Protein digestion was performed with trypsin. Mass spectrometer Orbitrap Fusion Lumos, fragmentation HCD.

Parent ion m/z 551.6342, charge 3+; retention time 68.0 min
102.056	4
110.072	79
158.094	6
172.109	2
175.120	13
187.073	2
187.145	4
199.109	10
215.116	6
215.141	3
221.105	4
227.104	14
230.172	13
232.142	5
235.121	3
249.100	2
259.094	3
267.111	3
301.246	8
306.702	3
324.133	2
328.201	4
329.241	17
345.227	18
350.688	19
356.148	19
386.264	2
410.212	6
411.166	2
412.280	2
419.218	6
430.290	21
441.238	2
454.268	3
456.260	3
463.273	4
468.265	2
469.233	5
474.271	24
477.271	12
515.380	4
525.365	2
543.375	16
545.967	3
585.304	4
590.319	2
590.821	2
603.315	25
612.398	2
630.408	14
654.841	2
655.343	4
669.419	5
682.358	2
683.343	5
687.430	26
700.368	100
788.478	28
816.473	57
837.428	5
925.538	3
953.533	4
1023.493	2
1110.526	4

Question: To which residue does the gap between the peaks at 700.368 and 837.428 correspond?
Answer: It works out to 137.060, which fits histidine (H) (residue mass 137.059).

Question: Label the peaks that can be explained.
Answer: {"175.120": "y1", "232.142": "y2", "345.227": "y3", "474.271": "y4", "603.315": "y5", "700.368": "y6", "350.688": "y6^2+", "837.428": "y7", "419.218": "y7^2+", "1023.493": "y9", "1110.526": "y10", "329.241": "b1", "430.290": "b2", "543.375": "b3", "630.408": "b4", "687.430": "b5", "816.473": "b6", "953.533": "b7", "477.271": "b7^2+", "590.319": "b9^2+", "654.841": "b10^2+", "158.094": "y1-NH3", "215.116": "y2-NH3", "328.201": "y3-NH3", "456.260": "y4-H2O", "585.304": "y5-H2O", "682.358": "y6-H2O", "683.343": "y6-NH3", "410.212": "y7-H2O^2+", "412.280": "b2-H2O", "525.365": "b3-H2O", "612.398": "b4-H2O", "669.419": "b5-H2O", "468.265": "b7-H2O^2+", "301.246": "a1", "515.380": "a3", "788.478": "a6", "925.538": "a7", "187.073": "internal-GE", "187.145": "internal-TL-CO", "199.109": "internal-PE-CO", "215.141": "internal-TL", "227.104": "internal-PE", "235.121": "internal-HP", "249.100": "internal-EH-H2O", "259.094": "internal-EE", "267.111": "internal-EH", "324.133": "internal-GEH", "356.148": "internal-PEE", "411.166": "internal-SGEH", "469.233": "internal-PEEL", "102.056": "immonium E", "110.072": "immonium H", "230.172": "tag ion", "590.821": "b9^2+ isotope"}

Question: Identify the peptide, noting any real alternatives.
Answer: (+229.16)-VTLSGEHPEELGR - firm

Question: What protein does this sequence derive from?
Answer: Porphobilinogen deaminase (hemC, B8G2M2), residues 272 to 284.

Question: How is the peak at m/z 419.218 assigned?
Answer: Peak m/z 419.218 -> y7^2+: the last 7 residues (HPEELGR), charge 2+.